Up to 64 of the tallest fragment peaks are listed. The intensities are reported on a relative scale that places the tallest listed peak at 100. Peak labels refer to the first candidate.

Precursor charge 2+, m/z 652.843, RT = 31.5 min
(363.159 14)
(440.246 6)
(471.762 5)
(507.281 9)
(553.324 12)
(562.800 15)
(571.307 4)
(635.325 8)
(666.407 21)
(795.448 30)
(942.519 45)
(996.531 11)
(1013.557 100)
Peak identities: 553.324 y4, 666.407 y5, 795.448 y6, 942.519 y7, 471.762 y7++, 1013.557 y8, 507.281 y8++, 571.307 y9++, 996.531 y8-NH3, 562.800 y9-NH3++
Assignment: YQAFELIH[Carbamidomethyl]AR - 0.70
Precursor neutral mass: 1303.671 Da

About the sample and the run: Material from Arabidopsis thaliana was analysed. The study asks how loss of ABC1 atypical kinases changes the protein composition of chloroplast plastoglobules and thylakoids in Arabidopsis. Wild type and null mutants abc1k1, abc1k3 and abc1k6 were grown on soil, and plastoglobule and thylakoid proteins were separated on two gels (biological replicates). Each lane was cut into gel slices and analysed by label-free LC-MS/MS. The peptides come from proteins digested with trypsin. The spectra were recorded on Q Exactive.